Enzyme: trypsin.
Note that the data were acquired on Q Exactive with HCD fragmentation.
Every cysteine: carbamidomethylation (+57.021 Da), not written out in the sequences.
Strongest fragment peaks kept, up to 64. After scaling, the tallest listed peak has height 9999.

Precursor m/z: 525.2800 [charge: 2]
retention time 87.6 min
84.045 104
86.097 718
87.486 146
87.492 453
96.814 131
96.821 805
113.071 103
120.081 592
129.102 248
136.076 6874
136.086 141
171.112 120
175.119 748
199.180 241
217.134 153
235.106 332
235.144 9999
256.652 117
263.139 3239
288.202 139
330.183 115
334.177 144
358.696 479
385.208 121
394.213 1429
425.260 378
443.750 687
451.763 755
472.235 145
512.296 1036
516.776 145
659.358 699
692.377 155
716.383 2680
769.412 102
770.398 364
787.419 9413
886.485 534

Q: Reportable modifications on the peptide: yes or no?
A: The answer is no.

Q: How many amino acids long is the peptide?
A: The peptide is 9 residues long.

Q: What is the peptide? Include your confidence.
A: YVAGFSHLR (0.99)

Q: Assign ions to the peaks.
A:
* 86.097 = Imm-L/I
* 120.081 = Imm-F
* 136.076 = Imm-Y
* 171.112 = int. VA
* 175.119 = y1
* 235.106 = int. FS
* 235.144 = a2
* 256.652 = y4++
* 263.139 = b2
* 288.202 = y2
* 330.183 = y5++
* 334.177 = b3
* 358.696 = y6++
* 385.208 = y7-H2O++
* 394.213 = y7++
* 425.260 = y3
* 443.750 = y8++
* 512.296 = y4
* 659.358 = y5
* 716.383 = y6
* 769.412 = y7-H2O
* 770.398 = y7-NH3
* 787.419 = y7
* 886.485 = y8

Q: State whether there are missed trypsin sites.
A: There are none.

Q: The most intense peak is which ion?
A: You are looking at a2 at m/z 235.144, which corresponds to the first 2 residues (YV), charge 1+, minus CO.

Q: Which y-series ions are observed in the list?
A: y1, y2, y3, y4, y5, y6, y7 and y8.